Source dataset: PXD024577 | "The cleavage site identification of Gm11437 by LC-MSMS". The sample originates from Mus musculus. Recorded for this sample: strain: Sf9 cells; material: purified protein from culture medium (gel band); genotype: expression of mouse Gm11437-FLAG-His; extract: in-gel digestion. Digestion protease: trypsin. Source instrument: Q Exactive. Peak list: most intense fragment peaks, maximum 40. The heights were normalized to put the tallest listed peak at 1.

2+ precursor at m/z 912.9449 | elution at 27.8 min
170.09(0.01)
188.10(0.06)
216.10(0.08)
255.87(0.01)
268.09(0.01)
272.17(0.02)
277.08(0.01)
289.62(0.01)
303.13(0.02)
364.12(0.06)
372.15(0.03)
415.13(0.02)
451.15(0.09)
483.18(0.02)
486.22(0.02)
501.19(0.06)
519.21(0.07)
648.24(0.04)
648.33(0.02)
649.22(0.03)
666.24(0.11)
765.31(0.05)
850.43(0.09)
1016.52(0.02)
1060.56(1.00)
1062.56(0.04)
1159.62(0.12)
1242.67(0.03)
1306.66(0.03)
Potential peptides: {"[Carbamidomethyl]-SASSEM[Oxidation]VPITTSSTTPR": "65%"}
Marked peaks:
188.10 a2
216.10 b2
272.17 y2
277.08 int EM[Oxidation]
303.13 b3
364.12 int SEM[Oxidation]
372.15 b4-H2O
451.15 int SSEM[Oxidation]
501.19 b5-H2O
519.21 b5
648.24 b6-H2O
648.33 y6
666.24 b6
765.31 b7
850.43 y8
1060.56 y10
1159.62 y11
1242.67 y12-CH4SO
1306.66 y12